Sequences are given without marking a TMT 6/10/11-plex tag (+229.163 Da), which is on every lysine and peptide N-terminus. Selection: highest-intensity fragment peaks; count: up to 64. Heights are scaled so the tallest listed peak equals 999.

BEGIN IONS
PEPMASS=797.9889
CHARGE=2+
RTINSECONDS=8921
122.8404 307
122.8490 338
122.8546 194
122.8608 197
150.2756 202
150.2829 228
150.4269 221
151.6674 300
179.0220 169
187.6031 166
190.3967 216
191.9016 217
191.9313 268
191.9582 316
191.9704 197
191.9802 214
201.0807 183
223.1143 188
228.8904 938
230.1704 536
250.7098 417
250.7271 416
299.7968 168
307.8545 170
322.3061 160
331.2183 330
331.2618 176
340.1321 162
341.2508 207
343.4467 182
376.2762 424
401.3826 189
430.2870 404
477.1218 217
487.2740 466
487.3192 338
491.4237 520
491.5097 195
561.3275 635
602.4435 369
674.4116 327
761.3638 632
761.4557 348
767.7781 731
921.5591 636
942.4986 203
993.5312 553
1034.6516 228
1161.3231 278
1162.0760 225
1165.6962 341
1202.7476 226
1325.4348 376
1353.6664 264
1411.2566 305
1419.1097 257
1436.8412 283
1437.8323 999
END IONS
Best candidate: TVMLGFDILK, 0.99
Modified residues: only the fixed ones
Chemical formula: C69[13C]8H129N13[15N]2O18S
Calculated monoisotopic mass: 1593.9570 Da
From protein: Catabolite control protein A (ccpA, A0A0D6U6J0)
Neutral mass: 1593.963 Da
Residues the ladder does not order: G5-D7
Peak annotations:
376.2762 y1
602.4435 y3
921.5591 y6
1034.6516 y7
1165.6962 y8
331.2183 b1
430.2870 b2
561.3275 b3
674.4116 b4
993.5312 b7
230.1704 whole tag

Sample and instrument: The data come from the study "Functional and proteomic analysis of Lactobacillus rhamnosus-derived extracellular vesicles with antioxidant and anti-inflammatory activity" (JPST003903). The sample comes from Lacticaseibacillus rhamnosus. The sample: strain: BS-Pro-8 (KCTC 15876BP); material: bacterial vesicles (extracellular vesicles and cell-derived vesicles, pooled); method: TMT 6-plex, nano-LC C18, Orbitrap Exploris 480; tmt channels: extracellular vesicles and cell-derived vesicles. Proteins were digested with trypsin. Precursor fragmentation: HCD.